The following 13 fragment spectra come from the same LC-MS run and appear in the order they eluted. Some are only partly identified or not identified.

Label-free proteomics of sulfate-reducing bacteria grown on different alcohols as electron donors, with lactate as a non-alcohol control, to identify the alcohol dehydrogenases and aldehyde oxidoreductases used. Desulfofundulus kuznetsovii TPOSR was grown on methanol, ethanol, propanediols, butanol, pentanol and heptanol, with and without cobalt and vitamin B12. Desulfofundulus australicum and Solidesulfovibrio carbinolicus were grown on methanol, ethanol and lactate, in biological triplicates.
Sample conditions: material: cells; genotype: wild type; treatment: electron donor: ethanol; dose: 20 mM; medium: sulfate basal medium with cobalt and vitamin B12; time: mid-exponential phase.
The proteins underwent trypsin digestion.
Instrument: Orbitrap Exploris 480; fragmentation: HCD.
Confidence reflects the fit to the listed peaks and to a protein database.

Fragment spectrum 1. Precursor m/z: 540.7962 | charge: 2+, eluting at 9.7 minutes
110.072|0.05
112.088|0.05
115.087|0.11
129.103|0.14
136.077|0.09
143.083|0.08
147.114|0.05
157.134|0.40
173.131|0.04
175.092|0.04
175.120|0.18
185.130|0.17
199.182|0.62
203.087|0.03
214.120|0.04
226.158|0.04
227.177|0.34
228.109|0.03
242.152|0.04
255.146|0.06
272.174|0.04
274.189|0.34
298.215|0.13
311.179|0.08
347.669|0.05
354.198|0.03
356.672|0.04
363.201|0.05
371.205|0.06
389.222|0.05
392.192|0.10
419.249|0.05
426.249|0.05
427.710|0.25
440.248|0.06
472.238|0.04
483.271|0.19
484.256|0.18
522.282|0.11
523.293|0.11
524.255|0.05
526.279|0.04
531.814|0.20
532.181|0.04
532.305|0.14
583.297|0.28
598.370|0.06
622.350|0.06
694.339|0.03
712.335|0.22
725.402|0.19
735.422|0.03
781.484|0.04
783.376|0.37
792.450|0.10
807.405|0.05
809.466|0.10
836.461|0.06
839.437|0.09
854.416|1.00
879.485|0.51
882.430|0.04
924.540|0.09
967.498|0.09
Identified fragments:
y1 +R 175.12
y2 +V 274.19
y3 +D 389.22
y4 +H 526.28
y5 +G 583.30
y6 +E 712.34
y6++ 356.67
y7 +A 783.38
y7++ 392.19
y8 +A 854.42
y8++ 427.71
y9 +L 967.50
y9++ 484.26
b2 +LL 227.18
b3 +A 298.22
b8 807.41
y3-H2O 371.21
y6-H2O 694.34
y6-H2O++ 347.67
a2 199.18
AA-CO internal 115.09
AA internal 143.08
LA-CO internal 157.13
LA internal 185.13
imm H 110.07
imm R-NH3 112.09
Peptide call: LLAAEGHDVR
Chance of being right: 0.99
Mods: none
Bonds covered: 9 of 9
Protein match: DNA-binding transcriptional regulator NtrC (C3Y92_13495, A0A4V0YR11)
Location: 20-29
Neutral mass: 1079.578 Da

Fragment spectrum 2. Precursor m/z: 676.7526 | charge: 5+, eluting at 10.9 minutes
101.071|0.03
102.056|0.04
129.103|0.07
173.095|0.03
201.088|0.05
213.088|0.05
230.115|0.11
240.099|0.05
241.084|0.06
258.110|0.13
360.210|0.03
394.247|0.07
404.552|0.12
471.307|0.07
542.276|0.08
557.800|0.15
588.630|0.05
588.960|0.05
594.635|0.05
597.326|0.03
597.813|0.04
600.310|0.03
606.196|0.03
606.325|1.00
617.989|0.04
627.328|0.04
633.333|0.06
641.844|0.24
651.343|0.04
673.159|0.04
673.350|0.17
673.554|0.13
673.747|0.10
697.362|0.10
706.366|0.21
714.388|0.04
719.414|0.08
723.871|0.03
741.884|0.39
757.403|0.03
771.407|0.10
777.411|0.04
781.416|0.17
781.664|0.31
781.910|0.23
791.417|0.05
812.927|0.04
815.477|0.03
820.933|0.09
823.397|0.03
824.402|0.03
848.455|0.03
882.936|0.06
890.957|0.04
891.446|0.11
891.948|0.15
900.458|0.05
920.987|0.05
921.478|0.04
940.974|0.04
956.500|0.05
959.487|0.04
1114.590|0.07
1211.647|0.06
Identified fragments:
y4 471.31
y7 +ESK 815.48
y10 +PSD 1114.59
y10++ 557.80
y11 +P 1211.65
y11++ 606.33
y11+++ 404.55
y12++ +A 641.84
y13++ +E 706.37
y14++ +A 741.88
y15++ +V 791.42
b2 +QE 258.11
b6 651.34
b13++ 714.39
b17+++ 600.31
b18+++ +V 633.33
y1-H2O 129.10
y11-H2O++ 597.33
y11-NH3++ 597.81
y13-H2O++ 697.36
b2-H2O 240.10
b2-NH3 241.08
b9-NH3 959.49
b17-H2O++ 890.96
b17-NH3++ 891.45
b18-NH3++ 940.97
a1 101.07
a2 230.12
precursor-NH3^5 673.35
AE-CO internal 173.10
AE internal 201.09
PD internal 213.09
PPAK internal 394.25
imm E 102.06
precursor-NH3^5 iso1 673.55
b17-NH3++ iso1 891.95
Peptide call: QEPPAKPVEPEKPDAANVAEAPPSDESKPARK
Chance of being right: 0.90
Mods: none
Bonds covered: 11 of 31
Protein match: Clp protease ClpC (C3Y92_06035, A0A4P6HI48)
Location: 910-941
Neutral mass: 3378.727 Da

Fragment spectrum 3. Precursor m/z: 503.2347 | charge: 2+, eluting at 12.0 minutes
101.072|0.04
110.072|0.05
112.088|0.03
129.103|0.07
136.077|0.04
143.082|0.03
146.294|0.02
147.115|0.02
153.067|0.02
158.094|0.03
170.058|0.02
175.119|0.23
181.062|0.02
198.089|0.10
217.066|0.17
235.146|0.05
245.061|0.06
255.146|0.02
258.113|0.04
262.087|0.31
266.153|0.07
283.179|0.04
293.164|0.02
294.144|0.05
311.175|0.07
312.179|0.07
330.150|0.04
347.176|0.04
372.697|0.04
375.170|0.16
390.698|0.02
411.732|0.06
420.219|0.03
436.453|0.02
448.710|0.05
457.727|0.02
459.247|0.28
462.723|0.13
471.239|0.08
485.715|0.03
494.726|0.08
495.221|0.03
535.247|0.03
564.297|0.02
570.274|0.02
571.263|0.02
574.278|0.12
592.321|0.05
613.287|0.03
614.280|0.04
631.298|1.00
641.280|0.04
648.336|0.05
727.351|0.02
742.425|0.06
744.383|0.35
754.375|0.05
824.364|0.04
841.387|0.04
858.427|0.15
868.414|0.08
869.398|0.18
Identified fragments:
y1 +R 175.12
y2 +H 312.18
y3 +F 459.25
y4 +D 574.28
y5 +G 631.30
y6 +I 744.38
y6++ 372.70
y7 +N 858.43
b2 +M[Oxidation]N 262.09
b3 +I 375.17
y1-NH3 158.09
y5-H2O 613.29
y6-NH3 727.35
b2-CH4SO 198.09
b2-NH3 245.06
b3-CH4SO 311.18
a3 347.18
precursor-CH4SO++ 471.24
precursor-NH3++ 494.73
imm H 110.07
imm R-NH3 112.09
Peptide call: M[Oxidation]NIGDFHR
Chance of being right: 0.99
Mods: oxidation on M1
Bonds covered: 7 of 7
Protein match: Delta-aminolevulinic acid dehydratase (C3Y92_18180, A0A4P6HUA9)
Location: 1-8
Neutral mass: 1004.455 Da

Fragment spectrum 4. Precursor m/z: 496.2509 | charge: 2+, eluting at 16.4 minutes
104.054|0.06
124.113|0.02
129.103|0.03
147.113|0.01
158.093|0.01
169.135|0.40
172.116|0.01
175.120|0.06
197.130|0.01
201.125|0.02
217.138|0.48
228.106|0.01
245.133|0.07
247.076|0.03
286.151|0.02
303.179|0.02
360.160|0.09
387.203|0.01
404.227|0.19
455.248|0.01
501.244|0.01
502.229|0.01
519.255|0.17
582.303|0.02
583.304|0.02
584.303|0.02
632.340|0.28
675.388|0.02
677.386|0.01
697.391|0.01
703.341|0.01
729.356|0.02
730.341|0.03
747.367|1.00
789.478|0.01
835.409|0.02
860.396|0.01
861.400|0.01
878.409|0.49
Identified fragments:
y1 +R 175.12
y2 +Q 303.18
y3 +T 404.23
y4 +D 519.26
y5 +I 632.34
y6 +D 747.37
y7 +M 878.41
b2 +IM 245.13
b3 +D 360.16
y1-NH3 158.09
y2-NH3 286.15
y3-NH3 387.20
y4-H2O 501.24
y4-NH3 502.23
y6-H2O 729.36
y6-NH3 730.34
y7-H2O 860.40
a2 217.14
MD internal 247.08
imm M 104.05
Peptide call: IMDIDTQR
Chance of being right: 0.99
Mods: none
Bonds covered: 7 of 7
Protein match: Aspartokinase (C3Y92_08160, A0A4P6HKY7)
Location: 113-120
Neutral mass: 990.487 Da

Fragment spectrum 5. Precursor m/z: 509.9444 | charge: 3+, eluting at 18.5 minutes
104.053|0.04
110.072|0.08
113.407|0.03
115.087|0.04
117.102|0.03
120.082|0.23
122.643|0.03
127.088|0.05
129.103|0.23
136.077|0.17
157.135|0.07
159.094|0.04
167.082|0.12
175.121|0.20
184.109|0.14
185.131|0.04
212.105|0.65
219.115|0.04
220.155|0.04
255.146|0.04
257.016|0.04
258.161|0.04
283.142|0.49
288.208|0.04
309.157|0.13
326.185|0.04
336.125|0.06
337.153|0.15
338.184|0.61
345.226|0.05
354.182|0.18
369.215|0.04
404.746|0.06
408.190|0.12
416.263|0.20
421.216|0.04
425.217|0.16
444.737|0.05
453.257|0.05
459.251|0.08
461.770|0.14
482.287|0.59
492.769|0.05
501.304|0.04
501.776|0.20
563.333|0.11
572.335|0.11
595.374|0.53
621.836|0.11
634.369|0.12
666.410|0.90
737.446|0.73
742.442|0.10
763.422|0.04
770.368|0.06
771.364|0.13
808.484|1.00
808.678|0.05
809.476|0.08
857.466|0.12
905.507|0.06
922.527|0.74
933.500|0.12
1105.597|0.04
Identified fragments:
y1 +R 175.12
y3 +VA 345.23
y4 +A 416.26
y5 +F 563.33
y6 +A 634.37
y7 +E 763.42
y10 +KDV 1105.60
y11++ +H 621.84
a2 258.16
imm H 110.07
imm F 120.08
imm W 159.09
Peptide call: VWHKDVEAFAVAR
Chance of being right: 0.90
Mods: none
Bonds covered: 8 of 12
Protein match: ModE family transcriptional regulator (C3Y92_01160, A0A4P6HJE9)
Location: 93-105
Neutral mass: 1526.811 Da

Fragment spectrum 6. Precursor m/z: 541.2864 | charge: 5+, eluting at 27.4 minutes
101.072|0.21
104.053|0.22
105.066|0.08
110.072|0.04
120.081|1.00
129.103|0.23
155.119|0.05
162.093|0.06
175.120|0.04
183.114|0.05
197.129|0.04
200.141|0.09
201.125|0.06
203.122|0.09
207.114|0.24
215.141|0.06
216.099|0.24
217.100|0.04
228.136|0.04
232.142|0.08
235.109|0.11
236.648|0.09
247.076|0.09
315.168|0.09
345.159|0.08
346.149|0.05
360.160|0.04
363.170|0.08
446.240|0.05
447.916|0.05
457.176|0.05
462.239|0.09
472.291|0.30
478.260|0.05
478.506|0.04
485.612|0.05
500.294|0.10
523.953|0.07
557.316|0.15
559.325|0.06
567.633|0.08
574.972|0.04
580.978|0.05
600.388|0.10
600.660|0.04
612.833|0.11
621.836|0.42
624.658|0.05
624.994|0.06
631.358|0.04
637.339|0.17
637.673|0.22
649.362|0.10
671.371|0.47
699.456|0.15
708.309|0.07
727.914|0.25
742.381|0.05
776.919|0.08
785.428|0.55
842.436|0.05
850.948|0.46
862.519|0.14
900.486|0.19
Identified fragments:
y1 +R 175.12
y2 +G 232.14
y4 +VD 446.24
y5 +I 559.33
y12++ 649.36
y16+++ 580.98
y17+++ +M 624.66
b4-H2O 500.29
b6-H2O 742.38
a2 215.14
EGK internal 315.17
imm Q 101.07
imm M 104.05
imm F 120.08
y17+++ iso1 624.99
Peptide call: EIFKNQAMEEGKPEAIAEKIVDGR
Chance of being right: 0.90
Mods: none
Bonds covered: 7 of 23
Protein match: Elongation factor Ts (tsf, A0A4V0YQI2)
Location: 125-148
Neutral mass: 2701.396 Da
Probable second peptide in the scan: FSQVMDLVENHYVKPVTR [z=4] - b2 235.11, b3 363.17, b4 462.24, y4 472.29, y5 600.39, y6 699.46, b6 708.31, y7 862.52

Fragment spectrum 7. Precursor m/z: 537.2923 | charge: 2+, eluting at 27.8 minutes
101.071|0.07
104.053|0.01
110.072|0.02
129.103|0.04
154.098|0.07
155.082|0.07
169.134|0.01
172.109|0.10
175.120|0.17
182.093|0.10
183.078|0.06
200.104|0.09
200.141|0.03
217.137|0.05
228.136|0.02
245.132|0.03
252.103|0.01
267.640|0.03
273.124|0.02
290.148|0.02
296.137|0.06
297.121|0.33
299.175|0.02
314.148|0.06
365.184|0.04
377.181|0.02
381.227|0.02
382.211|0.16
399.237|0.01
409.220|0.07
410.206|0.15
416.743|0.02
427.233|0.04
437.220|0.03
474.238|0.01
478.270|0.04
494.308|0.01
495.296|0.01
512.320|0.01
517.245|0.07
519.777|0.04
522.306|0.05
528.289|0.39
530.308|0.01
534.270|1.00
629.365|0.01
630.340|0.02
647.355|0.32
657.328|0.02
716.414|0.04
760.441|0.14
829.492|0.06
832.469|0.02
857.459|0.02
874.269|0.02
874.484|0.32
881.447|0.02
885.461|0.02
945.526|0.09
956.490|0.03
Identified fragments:
y1 +R 175.12
y2 +D 290.15
y3 +F 437.22
y4 +P 534.27
y4++ 267.64
y5 +L 647.36
y6 +L 760.44
y7 +N 874.48
y8 +A 945.53
b2 +QA 200.10
b3 +N 314.15
b4 +L 427.23
y2-NH3 273.12
y4-NH3 517.25
y7-NH3 857.46
b2-H2O 182.09
b2-NH3 183.08
b3-H2O 296.14
b3-NH3 297.12
b4-H2O 409.22
b4-NH3 410.21
b5-H2O 522.31
a1 101.07
a2 172.11
a4 399.24
precursor-H2O++ 528.29
NL-CO internal 200.14
PF-CO internal 217.14
NL internal 228.14
PF internal 245.13
ANL internal 299.18
Peptide call: QANLLPFDR
Chance of being right: 0.99
Mods: none
Bonds covered: 8 of 8
Protein match: endopeptidase La (C3Y92_19745, A0A4P6HT51)
Location: 474-482
Neutral mass: 1072.570 Da

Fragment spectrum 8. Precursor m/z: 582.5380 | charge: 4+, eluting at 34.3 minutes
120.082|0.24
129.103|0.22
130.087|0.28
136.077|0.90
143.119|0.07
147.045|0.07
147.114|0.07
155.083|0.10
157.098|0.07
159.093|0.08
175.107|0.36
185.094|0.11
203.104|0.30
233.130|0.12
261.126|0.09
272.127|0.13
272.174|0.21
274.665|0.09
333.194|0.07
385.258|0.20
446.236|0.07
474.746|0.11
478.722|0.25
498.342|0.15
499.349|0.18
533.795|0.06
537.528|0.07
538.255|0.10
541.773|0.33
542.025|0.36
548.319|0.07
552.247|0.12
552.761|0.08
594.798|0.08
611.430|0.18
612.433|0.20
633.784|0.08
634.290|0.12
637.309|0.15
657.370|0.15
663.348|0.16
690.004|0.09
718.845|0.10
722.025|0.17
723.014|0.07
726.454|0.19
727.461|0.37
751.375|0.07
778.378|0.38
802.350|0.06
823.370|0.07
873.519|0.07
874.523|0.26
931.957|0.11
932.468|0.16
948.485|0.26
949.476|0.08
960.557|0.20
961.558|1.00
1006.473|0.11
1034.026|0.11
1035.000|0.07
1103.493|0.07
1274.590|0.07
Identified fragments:
y1 +K 147.11
y2 +W 333.19
y4 +SK 548.32
y4++ 274.67
y5 +D 663.35
y6 +D 778.38
y7++ +L 446.24
y8 +G 948.49
y8++ 474.75
y15++ 931.96
y18+++ +PGF 722.03
y18++++ 541.77
b2 +YP 261.13
b10++ 633.78
b12++ +LG 718.85
y1-H2O 129.10
y1-NH3 130.09
a2 233.13
imm F 120.08
imm Y 136.08
imm W 159.09
y18++++ iso1 542.03
Peptide call: YPGFYYRGDFLGLDDSKWK
Chance of being right: 0.99
Mods: none
Bonds covered: 11 of 18
Protein match: Adenylyl-sulfate reductase subunit alpha (aprA, A0A4P6HRV0)
Location: 619-637
Neutral mass: 2326.123 Da
Probable second peptide in the scan: TTSFDLLLPR [z=2] - b2 203.10, y2 272.17, y3 385.26, y4 498.34, y5 611.43, y6 726.45, y8 960.56

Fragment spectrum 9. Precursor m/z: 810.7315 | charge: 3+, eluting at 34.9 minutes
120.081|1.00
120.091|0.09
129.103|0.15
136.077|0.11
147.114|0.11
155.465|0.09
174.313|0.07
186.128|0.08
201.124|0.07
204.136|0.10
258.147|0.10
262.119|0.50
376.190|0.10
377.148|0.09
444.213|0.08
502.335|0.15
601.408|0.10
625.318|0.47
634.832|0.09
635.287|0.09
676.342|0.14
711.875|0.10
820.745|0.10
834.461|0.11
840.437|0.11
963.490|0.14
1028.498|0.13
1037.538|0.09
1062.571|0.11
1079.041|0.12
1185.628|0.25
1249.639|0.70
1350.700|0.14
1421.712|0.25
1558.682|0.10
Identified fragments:
y1 +K 147.11
y2 +G 204.14
y5 +GKI 502.34
y6 +V 601.41
y10 1037.54
y12 +PD 1249.64
y12++ 625.32
y13 +T 1350.70
y14 +A 1421.71
y20++ 1028.50
b3 +GGF 262.12
y1-H2O 129.10
SAV internal 258.15
FLD internal 376.19
imm F 120.08
Peptide call: GGFLDFDSAVATPDMM[Oxidation]ASVGKIGK
Chance of being right: 0.55
Other candidates: GGFLDFDSAVATPDM[Oxidation]MASVGKIGK (confidence 0.35)
Protein match: Large ribosomal subunit protein uL1 (rplA, A0A4P6HIM8)
Location: 106-129
Neutral mass: 2429.173 Da

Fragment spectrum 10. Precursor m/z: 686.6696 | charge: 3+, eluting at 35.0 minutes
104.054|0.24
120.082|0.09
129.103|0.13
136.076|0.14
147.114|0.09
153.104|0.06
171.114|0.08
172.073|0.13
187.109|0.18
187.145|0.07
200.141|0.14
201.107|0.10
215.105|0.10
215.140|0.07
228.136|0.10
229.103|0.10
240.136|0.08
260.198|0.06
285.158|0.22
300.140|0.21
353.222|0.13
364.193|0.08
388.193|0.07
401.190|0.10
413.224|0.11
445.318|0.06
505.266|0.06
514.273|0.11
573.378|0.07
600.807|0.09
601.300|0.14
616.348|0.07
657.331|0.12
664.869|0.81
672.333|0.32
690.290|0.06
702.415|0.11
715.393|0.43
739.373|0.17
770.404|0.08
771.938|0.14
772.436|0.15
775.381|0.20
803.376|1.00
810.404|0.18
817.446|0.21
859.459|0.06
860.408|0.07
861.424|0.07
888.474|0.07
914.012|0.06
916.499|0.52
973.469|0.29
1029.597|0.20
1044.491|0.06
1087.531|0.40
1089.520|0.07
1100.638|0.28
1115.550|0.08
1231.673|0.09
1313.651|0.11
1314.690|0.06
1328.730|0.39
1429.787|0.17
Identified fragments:
y1 +K 147.11
y5 505.27
y7 +SF 739.37
y8 +A 810.40
y9 +Y 973.47
y11 +AA 1115.55
y13 +PT 1313.65
y13++ 657.33
b2 +DV 215.11
y1-H2O 129.10
y2-H2O 200.14
a2 187.11
imm M 104.05
imm F 120.08
imm Y 136.08
Peptide call: DVMTAAGVPTAAYASFTDAAK
Chance of being right: 0.90
Mods: none
Bonds covered: 8 of 20
Protein match: Phosphoribosylamine--glycine ligase (purD, A0A4V0YQQ2)
Location: 108-128
Neutral mass: 2056.987 Da
Probable second peptide in the scan: LSRDEAMIGNIITPMAIVDEQGKIK [z=4] - y2 260.20, y4 445.32, y5 573.38, b5 601.30, b6 672.33, b7 803.38, y7 817.45, y9 1029.60, b10 1087.53, y10 1100.64, y12 1328.73, y13 1429.79

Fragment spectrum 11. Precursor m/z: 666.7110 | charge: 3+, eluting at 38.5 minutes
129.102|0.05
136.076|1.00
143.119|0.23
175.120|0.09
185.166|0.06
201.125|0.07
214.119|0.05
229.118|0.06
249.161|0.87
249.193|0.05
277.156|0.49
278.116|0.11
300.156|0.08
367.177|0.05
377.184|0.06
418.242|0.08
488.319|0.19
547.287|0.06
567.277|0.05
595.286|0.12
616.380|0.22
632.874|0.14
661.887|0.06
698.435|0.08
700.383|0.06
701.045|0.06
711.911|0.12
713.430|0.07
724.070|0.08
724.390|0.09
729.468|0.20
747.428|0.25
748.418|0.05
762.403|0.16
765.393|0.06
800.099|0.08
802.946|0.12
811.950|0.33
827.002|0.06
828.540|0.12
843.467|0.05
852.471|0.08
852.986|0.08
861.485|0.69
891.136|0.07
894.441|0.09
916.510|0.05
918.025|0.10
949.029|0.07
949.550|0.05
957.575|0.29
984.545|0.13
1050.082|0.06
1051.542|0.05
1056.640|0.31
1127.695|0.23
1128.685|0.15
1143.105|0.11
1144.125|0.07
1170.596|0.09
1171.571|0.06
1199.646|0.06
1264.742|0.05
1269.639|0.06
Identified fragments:
y1 +R 175.12
y4 +TLV 488.32
y5 +Q 616.38
y6 +L 729.47
y7 +V 828.54
y8 +E 957.58
y9 +V 1056.64
y10 +A 1127.70
y11 +H 1264.74
y11++ 632.87
y13++ +TG 711.91
y14++ +A 747.43
y15++ +E 811.95
y16++ +V 861.49
y17++ +L 918.03
b2 +YL 277.16
b11 1170.60
b12 +V 1269.64
y15-H2O++ 802.95
y16-H2O++ 852.47
a2 249.16
VE-CO internal 201.13
VE internal 229.12
VEA internal 300.16
ATGH internal 367.18
imm Y 136.08
Peptide call: YLVEATGHAVEVLQTLVR
Chance of being right: 0.99
Mods: none
Bonds covered: 14 of 17
Protein match: Thiamine thiazole synthase (thi4, A0A4P6HJW4)
Location: 167-184
Neutral mass: 1997.111 Da

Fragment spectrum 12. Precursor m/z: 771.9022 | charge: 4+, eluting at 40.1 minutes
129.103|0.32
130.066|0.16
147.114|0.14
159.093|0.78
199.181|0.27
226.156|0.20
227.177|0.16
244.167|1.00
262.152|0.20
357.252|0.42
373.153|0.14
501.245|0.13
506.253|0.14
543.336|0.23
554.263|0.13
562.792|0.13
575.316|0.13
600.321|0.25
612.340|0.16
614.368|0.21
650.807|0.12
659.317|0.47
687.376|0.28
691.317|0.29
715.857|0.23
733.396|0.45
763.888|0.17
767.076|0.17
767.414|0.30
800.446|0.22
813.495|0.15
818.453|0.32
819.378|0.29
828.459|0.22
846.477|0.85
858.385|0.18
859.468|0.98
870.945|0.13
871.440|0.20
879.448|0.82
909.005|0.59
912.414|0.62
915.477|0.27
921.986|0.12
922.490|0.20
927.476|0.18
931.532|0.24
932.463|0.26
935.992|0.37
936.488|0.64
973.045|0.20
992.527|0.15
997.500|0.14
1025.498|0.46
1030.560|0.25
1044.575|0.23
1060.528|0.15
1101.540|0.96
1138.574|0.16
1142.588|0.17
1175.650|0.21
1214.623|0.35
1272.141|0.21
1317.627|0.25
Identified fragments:
y1 +K 147.11
y2 +P 244.17
y3 +L 357.25
y4 +W 543.34
y5 +A 614.37
y6 +W 800.45
y7 +D 915.48
y9 +GE 1101.54
y10 +I 1214.62
b7 733.40
b8 +I 846.48
b17++ 879.45
b18++ +I 935.99
b19++ +I 992.53
y1-H2O 129.10
y2-H2O 226.16
b5-H2O 501.25
b8-H2O 828.46
b18-NH3++ 927.48
DWA internal 373.15
imm W 159.09
b18++ iso1 936.49
Peptide call: GKDFATLIPKDPTNSDGIIGEDWAWLPK
Chance of being right: 0.90
Mods: none
Bonds covered: 12 of 27
Protein match: Periplasmic chaperone PpiD (C3Y92_03140, A0A4P6HMG5)
Location: 302-329
Neutral mass: 3083.580 Da

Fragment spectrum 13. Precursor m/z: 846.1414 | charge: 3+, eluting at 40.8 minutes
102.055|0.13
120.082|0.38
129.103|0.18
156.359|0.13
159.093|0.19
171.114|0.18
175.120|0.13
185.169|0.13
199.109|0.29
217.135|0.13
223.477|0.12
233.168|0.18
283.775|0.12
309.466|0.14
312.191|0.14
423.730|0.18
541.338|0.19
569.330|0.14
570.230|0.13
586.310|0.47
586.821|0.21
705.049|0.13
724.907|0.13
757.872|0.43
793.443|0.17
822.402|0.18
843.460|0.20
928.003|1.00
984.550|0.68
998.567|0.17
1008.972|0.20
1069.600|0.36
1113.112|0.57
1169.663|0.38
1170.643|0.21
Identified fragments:
y1 +R 175.12
y16++ 928.00
y17++ +I 984.55
y19++ +GI 1069.60
y20++ +S 1113.11
y21++ +L 1169.66
b2 +TP 199.11
b3 +L 312.19
b6 +SGI 569.33
a2 171.11
a6 541.34
imm E 102.06
Peptide call: TPLSGIIGLTQMTLTQNPRPEIR
Chance of being right: 0.90
Mods: none
Bonds covered: 6 of 22
Protein match: Sensory/regulatory protein RpfC (C3Y92_08115, A0A4P6HJY6)
Location: 441-463
Neutral mass: 2535.402 Da